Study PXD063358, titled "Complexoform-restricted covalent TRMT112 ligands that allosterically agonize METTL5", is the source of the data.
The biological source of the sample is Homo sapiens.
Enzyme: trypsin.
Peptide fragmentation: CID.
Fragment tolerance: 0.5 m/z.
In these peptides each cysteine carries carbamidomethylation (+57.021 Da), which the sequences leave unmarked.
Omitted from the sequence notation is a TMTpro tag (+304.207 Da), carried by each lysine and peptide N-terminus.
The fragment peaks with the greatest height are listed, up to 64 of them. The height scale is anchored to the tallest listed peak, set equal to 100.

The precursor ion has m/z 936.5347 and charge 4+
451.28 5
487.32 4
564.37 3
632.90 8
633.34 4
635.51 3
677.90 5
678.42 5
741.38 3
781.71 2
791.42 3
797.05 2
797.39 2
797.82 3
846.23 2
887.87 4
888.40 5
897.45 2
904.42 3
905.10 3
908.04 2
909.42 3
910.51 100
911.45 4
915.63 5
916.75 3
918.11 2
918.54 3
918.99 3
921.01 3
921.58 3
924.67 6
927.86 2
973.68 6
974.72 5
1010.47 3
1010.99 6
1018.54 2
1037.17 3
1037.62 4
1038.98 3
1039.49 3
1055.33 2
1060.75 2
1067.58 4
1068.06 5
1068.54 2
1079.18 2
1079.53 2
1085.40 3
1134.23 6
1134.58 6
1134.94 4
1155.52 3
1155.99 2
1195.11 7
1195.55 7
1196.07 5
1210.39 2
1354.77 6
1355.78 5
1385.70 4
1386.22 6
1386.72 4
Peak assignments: 451.28 = y1, 564.37 = y2, 635.51 = y3, 973.68 = y6, 1354.77 = y11, 918.99 = y17++, 1134.58 = y22++, 1067.58 = b19++, 910.51 = y17-NH3++ or y17-H2O++, 1355.78 = y11 isotope
Proposed peptide: LKGSGGGVPGGSETGGLGGPGTPGGGLPQLALK
Estimated confidence: 0.90
PTMs: only the fixed ones; Formula: C146[13C]21H279N39[15N]6O50; Bonds covered: 8 of 32; Organism: Homo sapiens; Observed mass: 3742.110 Da; Order not fixed by the main ion series: L1-G11, S12-G16, L17-G19, P20-T22, P23-L27, P28-L30